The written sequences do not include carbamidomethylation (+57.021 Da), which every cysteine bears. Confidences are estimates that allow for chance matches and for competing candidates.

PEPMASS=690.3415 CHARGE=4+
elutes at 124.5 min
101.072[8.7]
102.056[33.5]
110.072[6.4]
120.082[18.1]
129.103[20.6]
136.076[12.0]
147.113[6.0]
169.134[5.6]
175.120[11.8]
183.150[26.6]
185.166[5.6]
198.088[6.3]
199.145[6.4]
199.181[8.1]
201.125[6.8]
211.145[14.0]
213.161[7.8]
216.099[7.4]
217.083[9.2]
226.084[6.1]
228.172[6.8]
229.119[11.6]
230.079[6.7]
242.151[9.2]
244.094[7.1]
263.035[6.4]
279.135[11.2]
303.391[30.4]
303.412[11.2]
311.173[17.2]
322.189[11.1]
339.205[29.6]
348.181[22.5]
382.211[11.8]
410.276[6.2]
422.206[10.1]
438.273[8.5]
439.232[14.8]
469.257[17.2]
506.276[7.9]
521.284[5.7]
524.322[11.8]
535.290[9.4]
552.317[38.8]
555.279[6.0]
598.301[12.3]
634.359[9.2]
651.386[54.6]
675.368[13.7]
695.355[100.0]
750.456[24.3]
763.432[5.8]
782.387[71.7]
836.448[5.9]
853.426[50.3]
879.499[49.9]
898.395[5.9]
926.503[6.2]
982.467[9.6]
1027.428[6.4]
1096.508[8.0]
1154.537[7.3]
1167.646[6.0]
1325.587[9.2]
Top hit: NPVAGIVVEPIQSEGGDNEASPEFFR (0.99)
Modifications: none; Chemical formula: C121H184N32O42; Intensity explained: 80%; Bond coverage: 17 of 25; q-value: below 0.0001; Measured neutral mass: 2757.337 Da; Residues whose order the peaks leave open: N1-V3, P10-E14, G15-D17
Fragment matches:
101.072[8.7] imm. Q
102.056[33.5] imm. E
110.072[6.4] ?
120.082[18.1] imm. F
129.103[20.6] ?
136.076[12.0] ?
147.113[6.0] ?
169.134[5.6] ?
175.120[11.8] y1
183.150[26.6] internal PI-CO
185.166[5.6] internal IV-CO
198.088[6.3] internal QS-H2O
199.145[6.4] internal VV
199.181[8.1] ?
201.125[6.8] internal VE-CO
211.145[14.0] internal PI
213.161[7.8] internal IV
216.099[7.4] internal QS
217.083[9.2] internal SE
226.084[6.1] internal NE-H2O
228.172[6.8] ?
229.119[11.6] internal VE
230.079[6.7] internal DN
242.151[9.2] internal IQ
244.094[7.1] internal NE
263.035[6.4] ?
279.135[11.2] ?
303.391[30.4] ?
303.412[11.2] ?
311.173[17.2] b3
322.189[11.1] y2
339.205[29.6] internal PIQ
348.181[22.5] y5++
382.211[11.8] b4
410.276[6.2] ?
422.206[10.1] b5-NH3
438.273[8.5] internal PVAGI
439.232[14.8] b5
469.257[17.2] y3
506.276[7.9] ?
521.284[5.7] ?
524.322[11.8] a6
535.290[9.4] b6-NH3
552.317[38.8] b6
555.279[6.0] internal PIQSE
598.301[12.3] y4
634.359[9.2] b7-NH3
651.386[54.6] b7
675.368[13.7] ?
695.355[100.0] y5
750.456[24.3] b8
763.432[5.8] ?
782.387[71.7] y6
836.448[5.9] ?
853.426[50.3] y7
879.499[49.9] b9
898.395[5.9] ?
926.503[6.2] ?
982.467[9.6] y8
1027.428[6.4] ?
1096.508[8.0] y9
1154.537[7.3] ?
1167.646[6.0] ?
1325.587[9.2] y12

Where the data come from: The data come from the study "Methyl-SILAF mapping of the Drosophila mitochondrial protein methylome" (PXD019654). The specimen is from Drosophila melanogaster. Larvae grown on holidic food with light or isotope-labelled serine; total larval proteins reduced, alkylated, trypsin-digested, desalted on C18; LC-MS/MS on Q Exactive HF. The proteins were cleaved with trypsin. The peptide ions were fragmented by HCD.